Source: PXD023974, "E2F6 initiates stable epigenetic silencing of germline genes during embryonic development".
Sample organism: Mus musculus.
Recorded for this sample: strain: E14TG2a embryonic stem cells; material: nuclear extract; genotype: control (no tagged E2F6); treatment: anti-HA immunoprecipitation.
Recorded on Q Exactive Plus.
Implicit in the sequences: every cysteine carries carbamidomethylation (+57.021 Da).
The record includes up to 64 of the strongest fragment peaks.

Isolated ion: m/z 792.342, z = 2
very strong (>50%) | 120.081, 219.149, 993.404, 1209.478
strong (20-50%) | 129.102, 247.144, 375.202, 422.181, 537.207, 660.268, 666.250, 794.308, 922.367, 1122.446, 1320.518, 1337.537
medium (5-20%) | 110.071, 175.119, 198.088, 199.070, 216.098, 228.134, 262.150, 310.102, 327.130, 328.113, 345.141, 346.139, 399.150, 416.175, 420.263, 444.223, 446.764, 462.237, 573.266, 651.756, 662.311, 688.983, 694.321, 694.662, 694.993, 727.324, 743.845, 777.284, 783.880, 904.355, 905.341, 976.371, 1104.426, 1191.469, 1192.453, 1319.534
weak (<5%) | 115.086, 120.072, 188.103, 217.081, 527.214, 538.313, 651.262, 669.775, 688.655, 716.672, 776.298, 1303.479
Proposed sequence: FVQSEAQQEDCSR
Certainty: near certain, 99%
Calculated mass: 1582.6682 Da; Matched intensity: 84%; Cleavages seen: 11 of 12; Protein match: Cell division cycle 7-related protein kinase (Cdc7, Q9Z0H0); Protein's organism: Mus musculus; Neutral mass: 1582.669 Da; Residues the ladder does not order: F1-V2
Fragment ions: 120.081 (imm F), 175.119 (y_1), 188.103 (QS-28 internal), 198.088 (QS-18 internal), 199.070 (SE-18 internal), 216.098 (QS internal), 217.081 (SE internal), 219.149 (a_2), 228.134 (VQ internal), 247.144 (b_2), 262.150 (y_2), 327.130 (QSE-18 internal), 345.141 (QSE internal), 375.202 (b_3), 416.175 (QSEA internal), 422.181 (y_3), 444.223 (b_4-18), 462.237 (b_4), 537.207 (y_4), 573.266 (b_5-18), 660.268 (y_11-18^2), 662.311 (b_6), 666.250 (y_5), 776.298 (y_6-18), 777.284 (y_6-17), 794.308 (y_6), 904.355 (y_7-18), 905.341 (y_7-17), 922.367 (y_7), 976.371 (y_8-17), 993.404 (y_8), 1104.426 (y_9-18), 1122.446 (y_9), 1191.469 (y_10-18), 1192.453 (y_10-17), 1209.478 (y_10), 1319.534 (y_11-18), 1320.518 (y_11-17), 1337.537 (y_11)